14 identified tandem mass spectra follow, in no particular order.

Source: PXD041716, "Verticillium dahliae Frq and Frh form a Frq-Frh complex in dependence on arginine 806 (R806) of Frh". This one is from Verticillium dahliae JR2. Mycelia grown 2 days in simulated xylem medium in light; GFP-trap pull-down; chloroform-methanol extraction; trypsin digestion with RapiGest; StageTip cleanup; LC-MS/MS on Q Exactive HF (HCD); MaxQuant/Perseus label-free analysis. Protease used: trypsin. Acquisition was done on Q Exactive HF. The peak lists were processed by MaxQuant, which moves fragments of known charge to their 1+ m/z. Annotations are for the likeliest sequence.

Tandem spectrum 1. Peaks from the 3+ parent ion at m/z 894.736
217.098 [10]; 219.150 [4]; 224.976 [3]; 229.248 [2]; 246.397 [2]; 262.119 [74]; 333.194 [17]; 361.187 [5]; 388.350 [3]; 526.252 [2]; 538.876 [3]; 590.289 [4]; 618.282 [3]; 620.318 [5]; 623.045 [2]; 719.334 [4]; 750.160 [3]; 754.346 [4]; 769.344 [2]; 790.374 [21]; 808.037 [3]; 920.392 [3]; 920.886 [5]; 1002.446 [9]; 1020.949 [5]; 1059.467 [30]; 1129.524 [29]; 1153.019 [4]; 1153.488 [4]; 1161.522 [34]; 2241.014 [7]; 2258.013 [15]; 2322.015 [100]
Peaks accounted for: 262.12: b3, 333.19: a4, 361.19: b4, 590.29: y6, 618.28: y13-H2O^2, 719.33: y7, 790.37: y8, 920.39: y18^2, 920.89: y18^2 M+1, 1002.45: y10, 1059.47: y11, 1153.02: y24-NH3^2, 1161.52: y24^2, 2258.01: y24-CH4SO, 2322.02: y24
Plausible peptides:
- GGFVPGGASLHNTM[+15.9949]SGHGPDAESGEAAR (0.90)
Mods: oxidation on M14
Cleavages seen: 8 of 27
Residues the ladder does not order: G1-F3, P5-L10, H11-H17, P19-D20, S23-R28

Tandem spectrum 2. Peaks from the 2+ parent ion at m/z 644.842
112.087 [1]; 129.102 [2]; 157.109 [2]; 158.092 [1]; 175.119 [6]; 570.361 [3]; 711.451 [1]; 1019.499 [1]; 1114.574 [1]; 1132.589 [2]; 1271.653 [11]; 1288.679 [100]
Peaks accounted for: 112.09: imm. R-NH3, 157.11: y1-H2O, 158.09: y1-NH3, 175.12: y1, 711.45: b7, 1019.50: y10, 1114.57: b11, 1132.59: y11, 1288.68: parent
Plausible peptides:
- RLAASVIGC[+57.0215]GER (0.90)
Mods: carbamidomethylation on C9
Cleavages seen: 4 of 11
Taxon: Verticillium dahliae
Residues the ladder does not order: A3-I7, G8-E11

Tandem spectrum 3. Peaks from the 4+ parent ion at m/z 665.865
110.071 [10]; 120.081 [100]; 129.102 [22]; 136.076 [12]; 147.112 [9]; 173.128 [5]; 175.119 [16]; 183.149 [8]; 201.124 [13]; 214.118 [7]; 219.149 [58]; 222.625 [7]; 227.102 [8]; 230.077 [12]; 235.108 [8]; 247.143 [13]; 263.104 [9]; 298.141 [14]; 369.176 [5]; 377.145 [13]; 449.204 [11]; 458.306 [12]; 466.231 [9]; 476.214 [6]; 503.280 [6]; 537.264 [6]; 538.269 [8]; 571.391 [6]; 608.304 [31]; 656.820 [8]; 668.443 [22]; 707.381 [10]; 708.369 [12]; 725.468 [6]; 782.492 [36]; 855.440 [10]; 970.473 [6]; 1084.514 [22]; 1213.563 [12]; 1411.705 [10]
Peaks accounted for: 110.07: imm. H, 120.08: imm. F, 136.08: imm. Y, 175.12: y1, 214.12: int(VGG), 227.10: int(PE), 298.14: int(PEA), 369.18: int(PEAA), 458.31: y4, 571.39: y5, 656.82: b13^2, 668.44: y6, 725.47: y7, 782.49: y8, 1213.56: b12, 1411.71: b14
Plausible peptides:
- YSGASHGFIVGHVVPEAAVGGPIALVR (0.90)
Mods: none
Cleavages seen: 9 of 26
Residues the ladder does not order: Y1-H12, P15-V19, A24-V26

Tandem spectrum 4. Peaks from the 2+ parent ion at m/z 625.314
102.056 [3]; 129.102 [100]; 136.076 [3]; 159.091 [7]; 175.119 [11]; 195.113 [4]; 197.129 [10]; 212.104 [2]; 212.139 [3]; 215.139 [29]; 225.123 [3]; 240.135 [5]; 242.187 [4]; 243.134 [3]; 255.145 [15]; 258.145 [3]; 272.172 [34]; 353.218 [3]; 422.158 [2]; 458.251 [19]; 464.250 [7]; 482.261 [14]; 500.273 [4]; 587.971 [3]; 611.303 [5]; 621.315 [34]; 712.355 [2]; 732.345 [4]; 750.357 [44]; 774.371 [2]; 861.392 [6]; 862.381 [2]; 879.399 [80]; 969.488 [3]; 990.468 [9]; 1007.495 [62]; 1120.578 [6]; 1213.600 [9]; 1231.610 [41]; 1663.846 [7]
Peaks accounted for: 102.06: a1, 136.08: imm. Y, 159.09: imm. W, 175.12: y1, 215.14: a2, 225.12: b2-H2O, 240.14: int(KE-H2O), 242.19: int(LK), 243.13: b2, 255.15: y2-NH3, 258.15: int(KE), 272.17: y2, 353.22: b3-H2O, 422.16: int(EEY), 458.25: y3, 482.26: b4-H2O, 500.27: b4, 611.30: b5-H2O, 621.32: y4, 732.35: y5-H2O, 750.36: y5, 774.37: b6-H2O, 861.39: y6-H2O, 862.38: y6-NH3, 879.40: y6, 990.47: y7-NH3, 1007.50: y7, 1120.58: y8
Plausible peptides:
- ELKEEYWPR (0.99)
Mods: none
Cleavages seen: 8 of 8
Taxon: Verticillium dahliae
Residues the ladder does not order: none

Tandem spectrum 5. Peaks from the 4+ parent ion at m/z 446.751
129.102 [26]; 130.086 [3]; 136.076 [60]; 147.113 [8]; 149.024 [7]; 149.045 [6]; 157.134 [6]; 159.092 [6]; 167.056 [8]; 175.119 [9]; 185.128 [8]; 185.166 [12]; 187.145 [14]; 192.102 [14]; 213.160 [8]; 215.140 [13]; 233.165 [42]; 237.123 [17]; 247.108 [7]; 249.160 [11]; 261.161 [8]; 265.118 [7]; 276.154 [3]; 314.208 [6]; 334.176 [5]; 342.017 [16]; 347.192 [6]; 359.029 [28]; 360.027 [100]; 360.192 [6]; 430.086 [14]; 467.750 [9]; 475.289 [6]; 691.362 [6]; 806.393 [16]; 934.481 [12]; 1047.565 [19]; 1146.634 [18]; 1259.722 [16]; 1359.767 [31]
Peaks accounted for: 129.10: y1-H2O, 130.09: y1-NH3, 136.08: imm. Y, 147.11: y1, 233.17: a2, 261.16: b2, 276.15: y2, 314.21: int(TLV), 347.19: y3, 467.75: y8^2, 475.29: y4, 691.36: y6, 806.39: y7, 934.48: y8, 1047.57: y9, 1146.63: y10, 1259.72: y11
Plausible peptides:
- FLYTLVLKDTDKAEK (0.99)
Mods: none
Cleavages seen: 11 of 14
Taxon: Verticillium dahliae
Residues the ladder does not order: F1-L2, Y3-T4, T10-D11

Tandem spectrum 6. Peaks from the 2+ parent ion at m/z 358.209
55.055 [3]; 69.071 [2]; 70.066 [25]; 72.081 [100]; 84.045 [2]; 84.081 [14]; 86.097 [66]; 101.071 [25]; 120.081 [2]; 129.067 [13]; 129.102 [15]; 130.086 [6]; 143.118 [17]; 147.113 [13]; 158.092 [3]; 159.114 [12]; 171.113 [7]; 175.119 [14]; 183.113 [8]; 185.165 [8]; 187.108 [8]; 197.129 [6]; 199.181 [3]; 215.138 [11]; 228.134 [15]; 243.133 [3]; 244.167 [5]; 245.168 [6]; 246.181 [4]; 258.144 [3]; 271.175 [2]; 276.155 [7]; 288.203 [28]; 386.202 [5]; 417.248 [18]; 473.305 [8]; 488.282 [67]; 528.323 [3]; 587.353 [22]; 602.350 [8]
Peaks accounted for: 72.08: imm. V, 84.05: imm. E-H2O, 86.10: imm. L/I, 101.07: a2, 129.07: b2, 143.12: int(AV-CO), 158.09: y1-NH3, 171.11: int(AV), 175.12: y1, 215.14: int(EI-CO), 228.13: b3, 243.13: int(EI), 271.18: y2-NH3, 288.20: y2, 417.25: y3, 488.28: y4, 587.35: y5
Plausible peptides:
- GAVAEIR (0.98)
Mods: none
Cleavages seen: 5 of 6
Taxon: Verticillium dahliae
Residues the ladder does not order: G1-A2

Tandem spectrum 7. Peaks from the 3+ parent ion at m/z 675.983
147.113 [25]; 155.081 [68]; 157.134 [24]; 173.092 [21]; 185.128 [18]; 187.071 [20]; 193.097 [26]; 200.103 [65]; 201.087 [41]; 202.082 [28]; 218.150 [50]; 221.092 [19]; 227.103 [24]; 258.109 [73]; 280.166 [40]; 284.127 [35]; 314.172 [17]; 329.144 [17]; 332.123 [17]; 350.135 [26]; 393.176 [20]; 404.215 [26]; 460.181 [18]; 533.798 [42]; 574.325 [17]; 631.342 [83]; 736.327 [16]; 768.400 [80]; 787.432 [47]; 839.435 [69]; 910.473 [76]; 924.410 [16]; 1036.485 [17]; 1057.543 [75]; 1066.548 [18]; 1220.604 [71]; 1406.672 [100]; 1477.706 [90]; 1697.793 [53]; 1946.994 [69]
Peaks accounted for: 147.11: y1, 173.09: int(AE-CO), 187.07: int(EG), 193.10: int(GY-CO), 200.10: b3, 201.09: int(AE), 218.15: y2, 221.09: int(GY), 258.11: int(GAE), 329.14: b4, 332.12: int(EGY-H2O), 350.14: int(EGY), 404.22: y4, 574.33: y6, 631.34: y7, 768.40: y8, 839.44: y9, 910.47: y10, 1057.54: y11, 1220.60: y12, 1406.67: y14, 1477.71: y15, 1697.79: y17
Plausible peptides:
- AGAEGYAGEYFAAHGGIGEAK (0.99)
Mods: none
Cleavages seen: 14 of 20
Taxon: Verticillium dahliae
Residues the ladder does not order: A1-A3, G5-Y6, G8-E9, G16-I17, G18-E19

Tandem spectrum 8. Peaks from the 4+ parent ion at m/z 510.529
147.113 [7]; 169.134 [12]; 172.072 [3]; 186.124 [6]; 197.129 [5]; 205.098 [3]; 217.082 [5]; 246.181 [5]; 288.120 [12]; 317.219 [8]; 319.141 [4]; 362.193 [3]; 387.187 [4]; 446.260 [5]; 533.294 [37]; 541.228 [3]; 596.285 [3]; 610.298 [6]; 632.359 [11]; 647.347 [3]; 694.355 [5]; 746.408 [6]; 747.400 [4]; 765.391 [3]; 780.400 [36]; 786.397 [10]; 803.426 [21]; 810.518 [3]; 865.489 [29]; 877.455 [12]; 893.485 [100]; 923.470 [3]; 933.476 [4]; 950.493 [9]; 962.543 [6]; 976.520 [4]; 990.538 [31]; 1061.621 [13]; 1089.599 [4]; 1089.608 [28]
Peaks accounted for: 147.11: y1, 169.13: int(PV-CO), 172.07: int(GN), 197.13: int(PV), 205.10: int(FG), 217.08: int(SE), 246.18: y2, 288.12: int(SEA), 317.22: y3, 319.14: int(FGN), 362.19: b7^2, 387.19: int(VSEA), 446.26: y4, 533.29: y5, 610.30: b6, 632.36: y6, 647.35: b13^2, 746.41: y7, 780.40: b8, 786.40: y8-NH3, 803.43: y8, 865.49: a9, 893.49: b9, 933.48: y9-NH3, 950.49: y9, 962.54: a10, 990.54: b10, 1089.61: b11
Plausible peptides:
- KAGSEHLGLPVFGNVSEAVK (0.99)
Mods: none
Cleavages seen: 14 of 19
Taxon: Verticillium dahliae
Residues the ladder does not order: K1-H6

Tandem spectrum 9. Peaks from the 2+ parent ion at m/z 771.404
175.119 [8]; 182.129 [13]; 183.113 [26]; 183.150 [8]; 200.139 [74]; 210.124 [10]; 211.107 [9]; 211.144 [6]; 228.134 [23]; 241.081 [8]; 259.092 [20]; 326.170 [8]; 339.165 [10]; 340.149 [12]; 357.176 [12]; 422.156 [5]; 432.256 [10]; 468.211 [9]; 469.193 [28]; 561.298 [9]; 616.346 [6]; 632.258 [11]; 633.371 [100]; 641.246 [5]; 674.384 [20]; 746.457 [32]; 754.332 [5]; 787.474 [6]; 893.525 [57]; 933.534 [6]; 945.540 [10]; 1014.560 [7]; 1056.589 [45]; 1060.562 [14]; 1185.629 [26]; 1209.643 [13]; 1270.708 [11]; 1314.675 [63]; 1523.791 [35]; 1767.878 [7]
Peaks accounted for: 175.12: y1, 183.15: int(IP-CO), 200.14: a2, 210.12: b2-H2O, 211.11: b2-NH3, 211.14: int(IP), 228.13: b2, 241.08: int(EE-H2O), 259.09: int(EE), 339.17: b3-H2O, 340.15: b3-NH3, 357.18: b3, 422.16: int(EEY), 468.21: b4-H2O, 469.19: b4-NH3, 616.35: y5-NH3, 632.26: b5-NH3, 633.37: y5, 746.46: y6, 893.53: y7, 1056.59: y8, 1185.63: y9, 1314.68: y10
Plausible peptides:
- QVEEYFIPLTFR (0.99)
Mods: none
Cleavages seen: 7 of 11
Taxon: Verticillium dahliae
Residues the ladder does not order: Q1-V2, P8-F11

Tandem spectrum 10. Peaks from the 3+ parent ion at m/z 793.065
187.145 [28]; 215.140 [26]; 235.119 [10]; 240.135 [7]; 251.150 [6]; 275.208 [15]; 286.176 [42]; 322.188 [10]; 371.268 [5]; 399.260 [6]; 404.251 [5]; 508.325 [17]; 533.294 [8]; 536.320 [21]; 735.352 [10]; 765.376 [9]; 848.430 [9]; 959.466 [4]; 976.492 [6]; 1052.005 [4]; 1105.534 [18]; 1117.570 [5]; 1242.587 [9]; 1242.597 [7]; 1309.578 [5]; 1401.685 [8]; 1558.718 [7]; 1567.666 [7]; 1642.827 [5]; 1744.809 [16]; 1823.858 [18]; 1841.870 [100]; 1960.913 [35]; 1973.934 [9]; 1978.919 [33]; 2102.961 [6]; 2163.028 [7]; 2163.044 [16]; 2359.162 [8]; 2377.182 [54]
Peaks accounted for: 187.15: a2, 215.14: b2, 235.12: int(HP), 251.15: int(IH), 275.21: y2, 286.18: b3, 322.19: int(AIH), 371.27: a4, 399.26: b4, 404.25: y3, 508.33: a5, 533.29: y4, 536.32: b5, 735.35: y6, 765.38: b13^2, 848.43: y7, 959.47: y8-NH3, 976.49: y8, 1052.01: b18^2, 1105.53: y9, 1117.57: b10-H2O, 1242.60: y10, 1401.69: b12, 1558.72: y13, 1642.83: b14, 1744.81: y14, 1823.86: y15-H2O, 1841.87: y15, 1960.91: y16-H2O, 1973.93: b17, 1978.92: y16, 2102.96: b18, 2163.04: y18, 2377.18: parent
Plausible peptides:
- TLAIHPWNTTHEQLSDEEKK (0.99)
Mods: none
Cleavages seen: 14 of 19
Taxon: Verticillium dahliae
Residues the ladder does not order: T1-L2, N8-T10, S15-D16

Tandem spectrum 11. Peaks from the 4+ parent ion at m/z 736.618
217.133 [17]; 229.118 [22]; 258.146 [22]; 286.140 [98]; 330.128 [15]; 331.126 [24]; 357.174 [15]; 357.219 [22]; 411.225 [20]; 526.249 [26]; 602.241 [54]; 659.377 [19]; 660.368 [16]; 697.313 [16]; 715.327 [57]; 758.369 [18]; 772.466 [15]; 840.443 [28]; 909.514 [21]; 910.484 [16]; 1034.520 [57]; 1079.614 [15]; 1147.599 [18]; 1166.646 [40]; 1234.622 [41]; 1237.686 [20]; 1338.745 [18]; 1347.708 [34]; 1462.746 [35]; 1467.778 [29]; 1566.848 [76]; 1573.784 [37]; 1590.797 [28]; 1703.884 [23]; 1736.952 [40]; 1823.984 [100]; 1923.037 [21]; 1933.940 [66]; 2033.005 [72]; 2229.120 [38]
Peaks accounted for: 229.12: int(DI), 258.15: int(SIG), 330.13: int(VDD), 331.13: int(SQD), 357.17: int(QDI), 411.23: int(PVVD), 526.25: int(PVVDD), 602.24: b6, 697.31: b7-H2O, 715.33: b7, 840.44: y7, 1034.52: y9, 1147.60: y10, 1234.62: y11, 1347.71: y12, 1462.75: y13, 1573.78: y14-NH3, 1590.80: y14, 1703.88: y15, 1933.94: y17, 2033.01: y18, 2229.12: y20
Plausible peptides:
- AAESQDIPVVDDLQDLSIGHGAEHWLK (0.90)
Mods: none
Cleavages seen: 12 of 26
Residues the ladder does not order: A1-D6, P8-V9, G19-H20, G21-K27

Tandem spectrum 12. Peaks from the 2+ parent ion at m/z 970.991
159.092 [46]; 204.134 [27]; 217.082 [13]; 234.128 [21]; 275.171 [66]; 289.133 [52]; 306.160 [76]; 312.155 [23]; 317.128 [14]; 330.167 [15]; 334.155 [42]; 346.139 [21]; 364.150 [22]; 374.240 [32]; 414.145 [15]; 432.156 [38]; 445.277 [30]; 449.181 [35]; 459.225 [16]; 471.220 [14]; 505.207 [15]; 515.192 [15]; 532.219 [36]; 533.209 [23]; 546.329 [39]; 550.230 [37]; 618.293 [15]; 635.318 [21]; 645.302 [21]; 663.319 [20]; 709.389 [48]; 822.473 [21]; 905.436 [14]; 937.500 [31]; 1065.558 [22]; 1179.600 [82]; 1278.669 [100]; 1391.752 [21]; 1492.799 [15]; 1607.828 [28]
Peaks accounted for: 159.09: imm. W, 204.13: y2, 217.08: int(DT), 275.17: y3, 306.16: a2, 312.16: int(DTI-H2O), 330.17: int(DTI), 334.16: b2, 346.14: int(FDT-H2O), 364.15: int(FDT), 374.24: y4, 445.28: y5, 449.18: b3, 471.22: int(NQDI), 532.22: b4-H2O, 546.33: y6, 550.23: b4, 635.32: a5, 645.30: b5-H2O, 663.32: b5, 709.39: y7, 822.47: y8, 937.50: y9, 1065.56: y10, 1179.60: y11, 1278.67: y12, 1391.75: y13, 1492.80: y14, 1607.83: y15
Plausible peptides:
- WFDTIVNQDIYTAVAGK (0.99)
Mods: none
Cleavages seen: 14 of 16
Taxon: Verticillium dahliae
Residues the ladder does not order: W1-F2, G16-K17

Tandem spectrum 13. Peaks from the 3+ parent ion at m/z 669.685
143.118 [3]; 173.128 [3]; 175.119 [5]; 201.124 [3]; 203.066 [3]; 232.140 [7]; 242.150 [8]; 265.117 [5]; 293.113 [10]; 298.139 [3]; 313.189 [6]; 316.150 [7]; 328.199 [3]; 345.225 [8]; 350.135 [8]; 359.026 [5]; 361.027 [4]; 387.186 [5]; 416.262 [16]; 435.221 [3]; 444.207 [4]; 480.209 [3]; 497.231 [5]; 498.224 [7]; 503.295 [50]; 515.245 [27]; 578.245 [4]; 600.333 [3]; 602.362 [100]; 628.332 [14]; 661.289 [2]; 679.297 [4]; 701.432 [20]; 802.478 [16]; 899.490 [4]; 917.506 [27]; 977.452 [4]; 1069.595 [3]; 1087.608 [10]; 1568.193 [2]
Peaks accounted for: 173.13: int(TV-CO), 175.12: y1, 201.12: int(TV), 203.07: b2, 232.14: y2, 242.15: int(IQ), 265.12: int(YE-CO), 293.11: int(YE), 298.14: b3-H2O, 313.19: int(IQA), 316.15: b3, 328.20: y3-NH3, 345.23: y3, 350.14: int(YEG), 387.19: int(GIDT), 416.26: y4, 444.21: b4, 497.23: b5-H2O, 498.22: b5-NH3, 503.30: y5, 515.25: b5, 600.33: a6, 602.36: y6, 628.33: b6, 701.43: y7, 802.48: y8, 899.49: y9-H2O, 917.51: y9, 977.45: b9, 1069.60: y11-H2O, 1087.61: y11
Plausible peptides:
- SDIQAIYEGIDTVVSALGR (0.99)
Mods: none
Cleavages seen: 16 of 18
Residues the ladder does not order: S1-D2, Y7-E8

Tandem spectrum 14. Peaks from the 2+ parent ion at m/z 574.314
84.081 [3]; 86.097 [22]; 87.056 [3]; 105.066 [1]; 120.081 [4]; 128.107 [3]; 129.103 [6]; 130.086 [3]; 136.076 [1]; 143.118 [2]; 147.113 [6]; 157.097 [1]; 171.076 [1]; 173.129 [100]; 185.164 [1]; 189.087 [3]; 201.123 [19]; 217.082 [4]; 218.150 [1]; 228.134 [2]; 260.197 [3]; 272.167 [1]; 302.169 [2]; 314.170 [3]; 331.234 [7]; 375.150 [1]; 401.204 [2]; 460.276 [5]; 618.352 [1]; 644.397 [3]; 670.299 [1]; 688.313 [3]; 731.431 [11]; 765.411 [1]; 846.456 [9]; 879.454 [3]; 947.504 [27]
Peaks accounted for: 84.08: imm. K-NH3, 86.10: imm. L/I, 129.10: y1-H2O, 130.09: y1-NH3, 147.11: y1, 173.13: a2, 189.09: int(TD-CO), 201.12: b2, 217.08: int(TD), 260.20: y2, 302.17: b3, 314.17: int(ALE), 331.23: y3, 375.15: int(TDSA), 401.20: int(SALE), 460.28: y4, 644.40: y6, 731.43: y7, 846.46: y8, 947.50: y9
Plausible peptides:
- SITDSALEALK (0.99)
Mods: none
Cleavages seen: 8 of 10
Taxon: Verticillium dahliae
Residues the ladder does not order: S1-I2, A6-L7